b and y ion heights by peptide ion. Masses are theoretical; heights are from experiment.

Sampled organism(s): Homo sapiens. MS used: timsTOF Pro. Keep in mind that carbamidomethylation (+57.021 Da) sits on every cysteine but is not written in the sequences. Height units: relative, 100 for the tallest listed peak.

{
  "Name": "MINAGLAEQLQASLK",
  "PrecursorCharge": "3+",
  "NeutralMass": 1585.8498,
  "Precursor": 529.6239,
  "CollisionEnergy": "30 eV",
  "peakList": [[260.197, 100.0, "y2"], [347.229, 42.1, "y3"], [359.175, 73.5, "b3"], [418.266, 30.6, "y4"], [430.212, 52.1, "b4"], [487.233, 84.3, "b5"], [546.325, 77.7, "y5"], [600.317, 81.8, "b6"], [659.409, 86.8, "y6"], [671.354, 68.6, "b7"], [787.467, 98.3, "y7"], [916.510, 8.3, "y8"], [987.547, 39.7, "y9"]]
}

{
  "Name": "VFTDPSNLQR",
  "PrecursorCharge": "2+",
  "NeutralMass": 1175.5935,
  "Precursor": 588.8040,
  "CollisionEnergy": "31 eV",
  "peakList": [[416.262, 3.8, "y3"], [463.219, 9.0, "b4"], [530.305, 7.1, "y4"], [617.337, 19.2, "y5"], [714.389, 100.0, "y6"], [829.416, 32.0, "y7"], [930.464, 17.7, "y8"], [1077.532, 16.9, "y9"]]
}

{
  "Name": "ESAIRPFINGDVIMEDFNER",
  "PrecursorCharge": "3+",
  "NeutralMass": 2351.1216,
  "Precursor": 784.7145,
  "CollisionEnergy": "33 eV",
  "peakList": [[288.119, 32.1, "b3"], [327.682, 5.1, "b6++"], [401.203, 22.8, "b4"], [418.204, 18.6, "y3"], [457.758, 34.1, "b8++"], [470.695, 31.3, "y7++"], [527.237, 31.3, "y8++"], [557.304, 33.5, "b5"], [565.273, 58.9, "y4"], [576.771, 30.2, "y9++"], [600.804, 43.7, "b11++"], [650.338, 51.6, "b12++"], [680.300, 57.5, "y5"], [706.880, 20.6, "b13++"], [772.401, 25.6, "b14++"], [801.425, 10.7, "b7"], [809.342, 83.6, "y6"], [894.435, 16.9, "b16++"], [898.420, 13.5, "y15++"], [914.509, 43.1, "b8"], [940.383, 100.0, "y7"], [976.470, 23.9, "y16++"], [1028.552, 5.4, "b9"], [1053.467, 32.4, "y8"], [1068.531, 14.6, "y18++"], [1085.574, 17.7, "b10"], [1152.535, 9.9, "y9"], [1200.601, 19.7, "b11"], [1299.669, 22.0, "b12"], [1324.584, 2.5, "y11"], [1412.753, 7.9, "b13"]]
}

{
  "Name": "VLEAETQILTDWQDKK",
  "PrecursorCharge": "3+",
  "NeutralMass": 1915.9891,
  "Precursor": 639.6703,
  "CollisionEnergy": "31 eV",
  "peakList": [[213.160, 47.3, "b2"], [342.202, 44.4, "b3"], [390.235, 49.3, "y3"], [410.203, 63.3, "y6++"], [517.269, 49.8, "y8++"], [518.293, 42.0, "y4"], [542.282, 24.6, "b5"], [573.811, 39.1, "y9++"], [637.841, 58.0, "y10++"], [688.364, 87.5, "y11++"], [704.373, 30.9, "y5"], [752.886, 28.5, "y12++"], [771.388, 24.6, "b7"], [788.404, 53.6, "y13++"], [819.400, 36.2, "y6"], [852.926, 100.0, "y14++"], [909.468, 31.9, "y15++"], [920.447, 32.9, "y7"], [1033.531, 21.7, "y8"], [1146.615, 13.0, "y9"], [1274.674, 12.6, "y10"], [1375.722, 22.7, "y11"]]
}

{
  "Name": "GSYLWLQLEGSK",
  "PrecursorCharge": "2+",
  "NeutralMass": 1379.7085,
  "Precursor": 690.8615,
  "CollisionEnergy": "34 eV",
  "peakList": [[291.166, 27.1, "y3"], [308.124, 39.4, "b3"], [420.209, 43.6, "y4"], [421.208, 33.5, "b4"], [533.293, 45.8, "y5"], [607.287, 42.6, "b5"], [661.352, 47.3, "y6"], [720.372, 42.6, "b6"], [774.436, 98.9, "y7"], [848.430, 19.2, "b7"], [960.515, 100.0, "y8"], [961.514, 48.4, "b8"], [1073.599, 30.9, "y9"], [1234.610, 42.0, "b11"]]
}

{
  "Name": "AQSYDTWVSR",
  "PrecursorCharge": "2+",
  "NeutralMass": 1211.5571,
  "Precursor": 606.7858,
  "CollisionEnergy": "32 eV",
  "peakList": [[287.135, 47.5, "b3"], [547.299, 44.9, "y4"], [648.346, 38.8, "y5"], [763.373, 47.5, "y6"], [926.437, 45.9, "y7"], [1013.469, 100.0, "y8"]]
}

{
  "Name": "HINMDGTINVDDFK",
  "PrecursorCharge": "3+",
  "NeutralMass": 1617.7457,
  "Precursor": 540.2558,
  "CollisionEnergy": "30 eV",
  "peakList": [[294.181, 31.0, "y2"], [306.134, 44.0, "b5++"], [312.155, 17.2, "y5++"], [365.193, 23.9, "b3"], [409.208, 31.7, "y3"], [496.234, 28.4, "b4"], [524.235, 98.1, "y4"], [548.266, 19.0, "b10++"], [611.261, 37.3, "b5"], [623.304, 25.0, "y5"], [668.282, 47.8, "b6"], [736.827, 7.8, "b13++"], [737.346, 100.0, "y6"], [741.351, 21.3, "y13++"], [769.330, 32.8, "b7"], [850.430, 31.0, "y7"], [882.414, 20.2, "b8"], [951.478, 20.2, "y8"]]
}

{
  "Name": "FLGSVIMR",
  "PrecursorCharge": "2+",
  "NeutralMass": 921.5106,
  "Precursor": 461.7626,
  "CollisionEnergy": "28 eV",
  "peakList": [[261.160, 5.5, "b2"], [306.159, 22.2, "y2"], [405.213, 25.3, "b4"], [419.243, 25.3, "y3"], [518.312, 11.5, "y4"], [605.344, 10.7, "y5"], [662.365, 100.0, "y6"], [775.449, 16.7, "y7"]]
}

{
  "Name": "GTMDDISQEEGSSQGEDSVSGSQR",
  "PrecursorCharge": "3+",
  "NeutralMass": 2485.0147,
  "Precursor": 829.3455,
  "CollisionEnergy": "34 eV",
  "peakList": [[405.144, 52.1, "b4"], [447.231, 41.7, "y4"], [482.720, 49.0, "y9++"], [511.231, 39.2, "y10++"], [520.171, 35.1, "b5"], [534.263, 100.0, "y5"], [575.260, 45.9, "y11++"], [618.776, 34.5, "y12++"], [633.255, 29.9, "b6"], [633.331, 30.9, "y6"], [662.292, 28.9, "y13++"], [690.803, 22.7, "y14++"], [720.287, 10.8, "b7"], [720.363, 28.9, "y7"], [755.324, 34.5, "y15++"], [819.846, 45.4, "y16++"], [835.390, 13.9, "y8"], [848.345, 50.0, "b8"], [883.875, 24.7, "y17++"], [927.391, 46.4, "y18++"], [964.433, 11.3, "y9"], [977.388, 40.2, "b9"], [1021.454, 16.0, "y10"], [1041.446, 52.6, "y20++"], [1098.960, 42.3, "y21++"], [1106.431, 6.7, "b10"], [1149.513, 12.4, "y11"], [1163.452, 24.7, "b11"], [1337.516, 6.2, "b13"]]
}

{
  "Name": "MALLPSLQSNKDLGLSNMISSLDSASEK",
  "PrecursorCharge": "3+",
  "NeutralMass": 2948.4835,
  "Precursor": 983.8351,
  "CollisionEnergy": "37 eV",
  "peakList": [[316.169, 21.7, "b3"], [363.187, 51.9, "y3"], [429.253, 73.6, "b4"], [521.257, 100.0, "y5"], [526.306, 31.1, "b5"], [636.284, 92.4, "y6"], [706.384, 82.1, "b13++"], [791.437, 61.3, "b15++"], [836.400, 62.3, "y8"], [923.432, 98.1, "y9"], [957.495, 77.3, "b18++"], [1004.996, 49.0, "y19++"], [1036.516, 9.4, "y10"], [1261.126, 45.3, "y24++"], [1317.668, 40.6, "y25++"]]
}

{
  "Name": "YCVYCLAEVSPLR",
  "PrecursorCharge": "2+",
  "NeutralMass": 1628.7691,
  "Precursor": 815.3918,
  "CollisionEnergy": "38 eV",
  "peakList": [[288.203, 66.5, "y2"], [324.101, 51.2, "b2"], [385.256, 40.6, "y3"], [423.170, 100.0, "b3"], [472.288, 72.9, "y4"], [571.356, 32.9, "y5"], [586.233, 72.9, "b4"], [700.399, 46.5, "y6"], [746.264, 33.5, "b5"], [771.436, 44.7, "y7"], [859.348, 45.3, "b6"], [884.520, 34.7, "y8"], [930.385, 26.5, "b7"], [1044.551, 25.9, "y9"], [1059.427, 37.1, "b8"], [1207.614, 22.9, "y10"], [1306.682, 27.1, "y11"]]
}

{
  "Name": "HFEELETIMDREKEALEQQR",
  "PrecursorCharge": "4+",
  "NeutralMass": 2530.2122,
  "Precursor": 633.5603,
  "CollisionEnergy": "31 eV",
  "peakList": [[285.135, 46.8, "b2"], [328.656, 33.0, "b5++"], [431.236, 17.0, "y3"], [443.701, 39.5, "b7++"], [543.220, 100.0, "b4"], [560.279, 41.7, "y4"], [643.844, 42.2, "y10++"], [656.304, 28.4, "b5"], [673.363, 51.9, "y5"], [701.327, 35.3, "b11++"], [701.358, 56.9, "y11++"], [744.400, 30.3, "y6"], [766.878, 40.4, "y12++"], [785.346, 28.0, "b6"], [823.420, 39.5, "y13++"], [873.442, 31.2, "y7"], [873.944, 39.5, "y14++"], [886.394, 22.9, "b7"], [929.936, 31.6, "b15++"], [938.465, 29.8, "y15++"], [995.007, 52.3, "y16++"], [999.478, 22.9, "b8"], [1124.050, 37.6, "y18++"]]
}